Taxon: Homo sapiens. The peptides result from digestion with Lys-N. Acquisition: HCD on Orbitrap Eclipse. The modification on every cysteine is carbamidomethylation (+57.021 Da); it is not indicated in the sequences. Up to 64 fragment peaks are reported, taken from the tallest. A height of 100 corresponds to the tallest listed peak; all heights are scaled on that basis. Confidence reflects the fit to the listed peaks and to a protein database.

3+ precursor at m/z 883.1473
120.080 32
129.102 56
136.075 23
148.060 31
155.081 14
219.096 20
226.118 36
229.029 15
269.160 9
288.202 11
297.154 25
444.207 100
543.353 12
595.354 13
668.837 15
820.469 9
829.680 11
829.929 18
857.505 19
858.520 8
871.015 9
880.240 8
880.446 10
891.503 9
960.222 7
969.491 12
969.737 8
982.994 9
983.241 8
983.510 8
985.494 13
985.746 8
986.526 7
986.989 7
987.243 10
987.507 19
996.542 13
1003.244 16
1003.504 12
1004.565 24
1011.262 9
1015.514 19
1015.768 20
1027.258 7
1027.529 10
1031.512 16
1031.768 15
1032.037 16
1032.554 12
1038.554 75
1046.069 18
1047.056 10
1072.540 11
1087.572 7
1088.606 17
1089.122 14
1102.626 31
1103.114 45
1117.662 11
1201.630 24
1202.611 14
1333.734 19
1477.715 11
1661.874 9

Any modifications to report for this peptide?
No, there is none to report.

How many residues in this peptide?
Residue count: 24.

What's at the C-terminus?
Glutamate (E)

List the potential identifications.
KSTLINSLFLTDLYPERVIPGAAE [99%]

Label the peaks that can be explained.
120.080 -> Imm-F; 136.075 -> Imm-Y; 148.060 -> y1+; 155.081 -> internal-PG; 219.096 -> y2+; 226.118 -> internal-PGA; 297.154 -> internal-PGAA; 444.207 -> y5+; 543.353 -> b5+; 595.354 -> internal-PERVI; 857.505 -> b8+; 987.507 -> y18-NH3++; 996.542 -> b17++; 1004.565 -> b9+; 1038.554 -> y10+; 1046.069 -> b18++; 1102.626 -> b19++; 1117.662 -> b10+; 1201.630 -> y11+; 1333.734 -> b12+

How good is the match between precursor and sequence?
Compared with the calculated m/z (883.1496), the error amounts to -2.6 ppm.

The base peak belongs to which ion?
The ion y5+ accounts for m/z 444.207: the last 5 residues (PGAAE), charge 1+.

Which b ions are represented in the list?
b5, b8, b9, b10, b12, b17, b18 and b19.

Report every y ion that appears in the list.
y1, y2, y5, y10 and y11.